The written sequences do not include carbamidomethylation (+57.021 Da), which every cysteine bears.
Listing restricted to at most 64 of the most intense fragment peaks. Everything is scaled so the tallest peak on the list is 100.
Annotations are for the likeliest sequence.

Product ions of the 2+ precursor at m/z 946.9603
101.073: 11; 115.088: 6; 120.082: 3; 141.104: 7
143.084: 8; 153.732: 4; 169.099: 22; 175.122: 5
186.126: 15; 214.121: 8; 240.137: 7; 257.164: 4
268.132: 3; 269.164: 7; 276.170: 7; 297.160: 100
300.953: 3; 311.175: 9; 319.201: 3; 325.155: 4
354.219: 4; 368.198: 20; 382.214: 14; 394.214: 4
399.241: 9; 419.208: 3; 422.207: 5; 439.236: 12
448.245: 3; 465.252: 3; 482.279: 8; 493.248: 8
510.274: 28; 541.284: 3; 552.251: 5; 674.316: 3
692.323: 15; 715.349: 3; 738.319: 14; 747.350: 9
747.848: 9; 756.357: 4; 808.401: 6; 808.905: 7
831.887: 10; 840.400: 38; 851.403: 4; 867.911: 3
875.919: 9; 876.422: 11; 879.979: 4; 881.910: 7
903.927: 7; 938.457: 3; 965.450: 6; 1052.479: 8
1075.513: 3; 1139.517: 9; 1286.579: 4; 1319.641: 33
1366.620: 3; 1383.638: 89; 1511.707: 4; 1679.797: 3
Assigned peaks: 175.122 is y1 +R | 276.170 is y2 +T | 552.251 is y4 +M[Oxidation]E | 738.319 is y6 +GE | 851.403 is y7 +L | 965.450 is y8 +N | 1052.479 is y9 +S | 1139.517 is y10 +S | 1286.579 is y11 +F | 1383.638 is y12 +P | 692.323 is y12²⁺ | 1511.707 is y13 +Q | 756.357 is y13²⁺ | 1679.797 is y15 +PA | 840.400 is y15²⁺ | 875.919 is y16²⁺ +A | 143.084 is b2 +AA | 214.121 is b3 +A | 311.175 is b4 +P | 382.214 is b5 +A | 510.274 is b6 +Q | 674.316 is y6-CH4SO | 1075.513 is y10-CH4SO | 1319.641 is y12-CH4SO | 1366.620 is y12-NH3 | 747.350 is y13-H2O²⁺ | 808.401 is y15-CH4SO²⁺ | 831.887 is y15-NH3²⁺ | 493.248 is b6-NH3 | 115.088 is a2 | 186.126 is a3 | 354.219 is a5 | 482.279 is a6 | 141.104 is internal-AP-CO | 169.099 is internal-AP | 240.137 is internal-AAP | 297.160 is internal-PAQ | 368.198 is internal-APAQ | 394.214 is internal-PAQP | 541.284 is internal-PAQPF | 101.073 is imm Q | 120.082 is imm F | 747.848 is y13-H2O²⁺ 13C | 808.905 is y15-CH4SO²⁺ 13C | 876.422 is y16²⁺ 13C
Suggested sequence: AAAPAQPFSSNLGEM[Oxidation]ETR, very strong, 99%
Molecular formula: C79H125N23O29S
Theoretical neutral mass: 1891.8734 Da
Error: +17.2 ppm
Explained intensity: 87%
Bond coverage: 14 of 17
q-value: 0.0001
Residues the ladder does not order: G13-E14, M15-E16

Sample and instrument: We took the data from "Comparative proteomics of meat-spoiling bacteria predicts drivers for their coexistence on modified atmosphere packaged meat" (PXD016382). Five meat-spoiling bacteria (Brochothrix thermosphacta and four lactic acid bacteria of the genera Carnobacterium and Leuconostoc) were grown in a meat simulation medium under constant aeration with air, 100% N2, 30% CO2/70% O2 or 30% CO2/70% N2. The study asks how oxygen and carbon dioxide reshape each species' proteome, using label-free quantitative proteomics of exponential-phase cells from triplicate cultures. The sample: material: bacterial cells; medium: meat simulation medium; time: exponential growth phase. For digestion, trypsin was used. For these measurements the instrument was Q Exactive HF-X and fragmentation was done by HCD.